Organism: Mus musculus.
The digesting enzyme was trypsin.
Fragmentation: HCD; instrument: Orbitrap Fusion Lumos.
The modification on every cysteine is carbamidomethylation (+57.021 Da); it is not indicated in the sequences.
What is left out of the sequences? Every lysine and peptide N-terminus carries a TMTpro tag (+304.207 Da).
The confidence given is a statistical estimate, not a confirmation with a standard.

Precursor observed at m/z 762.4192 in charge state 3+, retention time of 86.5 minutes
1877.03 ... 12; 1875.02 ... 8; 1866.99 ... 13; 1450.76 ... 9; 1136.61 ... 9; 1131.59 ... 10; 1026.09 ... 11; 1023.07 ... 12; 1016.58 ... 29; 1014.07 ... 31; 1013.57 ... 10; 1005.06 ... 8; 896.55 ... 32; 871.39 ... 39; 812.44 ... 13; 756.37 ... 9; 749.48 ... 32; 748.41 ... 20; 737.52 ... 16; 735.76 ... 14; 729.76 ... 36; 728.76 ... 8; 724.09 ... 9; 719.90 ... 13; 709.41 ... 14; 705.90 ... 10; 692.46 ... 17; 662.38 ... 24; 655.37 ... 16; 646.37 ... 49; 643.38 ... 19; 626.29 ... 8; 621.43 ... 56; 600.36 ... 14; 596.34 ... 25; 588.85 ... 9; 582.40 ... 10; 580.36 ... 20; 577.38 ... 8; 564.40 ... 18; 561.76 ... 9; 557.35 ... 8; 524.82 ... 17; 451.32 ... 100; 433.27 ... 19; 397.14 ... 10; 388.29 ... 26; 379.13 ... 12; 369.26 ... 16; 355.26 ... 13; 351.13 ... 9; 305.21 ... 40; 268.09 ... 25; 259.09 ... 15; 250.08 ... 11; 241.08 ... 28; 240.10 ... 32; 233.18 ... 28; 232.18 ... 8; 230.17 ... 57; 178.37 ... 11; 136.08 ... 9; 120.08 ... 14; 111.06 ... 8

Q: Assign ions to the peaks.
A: 451.32 (y1 +K), 564.40 (y2 +L), 621.43 (y3 +G), 692.46 (y4 +A), 749.48 (y5 +G), 896.55 (y6 +F), 737.52 (b1 +K), 369.26 (b1(2+)), 1450.76 (y13-H3PO4), 524.82 (b6-H3PO4(2+)), 588.85 (b7-H3PO4(2+)), 646.37 (b8-H3PO4(2+)), 719.90 (b9-H3PO4(2+)), 748.41 (b10-H3PO4(2+)), 812.44 (b12-H3PO4(2+)), 729.76 (prec-H3PO4(3+)), 120.08 (immonium F), 305.21 (whole tag)

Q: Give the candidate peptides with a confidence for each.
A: KAGGGS[+79.9663]QDFGAGLK
Confidence in the match: firm

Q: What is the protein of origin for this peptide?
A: Suppressor of tumorigenicity 14 protein homolog (St14, P56677), residues 8 to 21.

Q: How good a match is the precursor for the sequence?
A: From the calculated m/z, 762.4206, an error of -1.8 ppm follows.

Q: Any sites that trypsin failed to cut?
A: Cleavage was missed after K1, for a total of 1.

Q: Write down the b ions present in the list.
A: b1.